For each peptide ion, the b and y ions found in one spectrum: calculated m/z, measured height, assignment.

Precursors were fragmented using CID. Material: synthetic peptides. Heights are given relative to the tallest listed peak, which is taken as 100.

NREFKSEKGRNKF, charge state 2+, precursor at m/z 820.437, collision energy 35
```
408.224   2.0 = y3
446.220   1.0 = b7 2+
547.262   2.0 = b4
616.828   7.0 = b10 2+
621.347   5.0 = y5
673.850   7.0 = b11 2+
675.357   10.0 = b5
685.365   1.0 = y11 2+
737.897   100.0 = b12 2+
749.442   22.0 = y6
762.389   4.0 = b6
763.415   4.0 = y12 2+
878.484   2.0 = y7
891.432   6.0 = b7
965.516   7.0 = y8
1019.527   4.0 = b8
1076.548   1.0 = b9
1093.611   2.0 = y9
1369.722   5.0 = y11
```

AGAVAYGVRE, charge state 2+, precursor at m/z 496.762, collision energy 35
```
148.060   3.0 = y1
200.103   15.0 = b3
299.171   28.0 = b4
304.162   25.0 = y2
370.208   41.0 = b5
397.214   5.0 = y7 2+
403.230   12.0 = y3
423.235   33.0 = b9 2+
432.732   6.0 = y8 2+
460.251   70.0 = y4
461.243   18.0 = y9 2+
533.272   42.0 = b6
590.293   8.0 = b7
623.315   89.0 = y5
689.362   20.0 = b8
694.352   100.0 = y6
793.420   13.0 = y7
845.463   19.0 = b9
864.457   2.0 = y8
```

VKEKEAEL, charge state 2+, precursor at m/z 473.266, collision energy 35
```
228.171   20.0 = b2
243.158   12.0 = b4 2+
261.145   2.0 = y2
332.182   2.0 = y3
343.198   4.0 = b6 2+
357.213   9.0 = b3
407.719   66.0 = b7 2+
423.732   34.0 = y7 2+
461.224   7.0 = y4
485.308   3.0 = b4
589.319   15.0 = y5
614.351   5.0 = b5
685.388   9.0 = b6
718.362   100.0 = y6
814.430   22.0 = b7
846.457   5.0 = y7
```

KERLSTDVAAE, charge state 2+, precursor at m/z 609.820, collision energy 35
```
219.098   7.0 = y2
258.145   1.0 = b2
290.135   4.0 = y3
389.203   7.0 = y4
414.246   5.0 = b3
415.722   7.0 = b7 2+
465.256   22.0 = b8 2+
481.251   3.0 = y9 2+
500.775   79.0 = b9 2+
504.230   4.0 = y5
527.330   17.0 = b4
536.293   100.0 = b10 2+
545.772   17.0 = y10 2+
692.310   2.0 = y7
715.410   2.0 = b6
805.394   2.0 = y8
830.437   27.0 = b7
929.505   25.0 = b8
961.495   4.0 = y9
1000.542   19.0 = b9
1071.579   6.0 = b10
1090.537   5.0 = y10
```

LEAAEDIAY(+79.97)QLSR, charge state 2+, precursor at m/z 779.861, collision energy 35
```
243.134   6.0 = b2
262.151   15.0 = y2
314.171   11.0 = b3
375.235   10.0 = y3
385.208   6.0 = b4
465.726   1.0 = y7 2+
503.294   29.0 = y4
514.251   10.0 = b5
523.239   2.0 = y8 2+
587.761   2.0 = y9 2+
623.279   2.0 = y10 2+
629.278   22.0 = b6
658.798   24.0 = y11 2+
723.319   6.0 = y12 2+
742.362   36.0 = b7
746.323   69.0 = y5
813.399   20.0 = b8
817.360   100.0 = y6
930.444   33.0 = y7
1045.471   53.0 = y8
1056.429   17.0 = b9
1174.514   23.0 = y9
1184.487   10.0 = b10
1245.551   18.0 = y10
1297.571   30.0 = b11
1316.588   16.0 = y11
1384.603   13.0 = b12
```